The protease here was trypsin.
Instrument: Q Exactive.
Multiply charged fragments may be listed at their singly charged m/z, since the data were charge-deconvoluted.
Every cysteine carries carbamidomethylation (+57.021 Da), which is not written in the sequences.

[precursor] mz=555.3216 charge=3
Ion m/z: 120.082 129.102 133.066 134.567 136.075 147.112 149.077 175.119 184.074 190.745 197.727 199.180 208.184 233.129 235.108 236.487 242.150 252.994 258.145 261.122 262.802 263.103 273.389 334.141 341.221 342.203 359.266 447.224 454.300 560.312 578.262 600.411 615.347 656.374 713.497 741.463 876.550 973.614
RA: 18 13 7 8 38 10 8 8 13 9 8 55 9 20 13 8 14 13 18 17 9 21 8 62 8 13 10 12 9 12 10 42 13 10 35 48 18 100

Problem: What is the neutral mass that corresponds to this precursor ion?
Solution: Subtract 1.00728 from the m/z and multiply the result by 3: 1662.943 Da.

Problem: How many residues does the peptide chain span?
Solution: Residues: 14.

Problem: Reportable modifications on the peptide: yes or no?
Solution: No, none.

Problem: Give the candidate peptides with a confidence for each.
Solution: LIDFAMPYIIQVLK
Confidence in the match: 0.99
Alternative assignments: none in contention

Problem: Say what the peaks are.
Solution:
147.112: y1
359.266: y3
600.411: y5
713.497: y6
876.550: y7
973.614: y8
342.203: b3
560.312: b5
129.102: y1-H2O
199.180: a2
233.129: internal PY-CO
235.108: internal DF-CO
242.150: internal IQ
261.122: internal PY
263.103: internal DF
334.141: internal DFA
341.221: internal IQV
447.224: internal IDFA
454.300: internal IIQV
120.082: Imm-F
136.075: Imm-Y

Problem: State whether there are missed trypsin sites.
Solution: Missed sites: 0.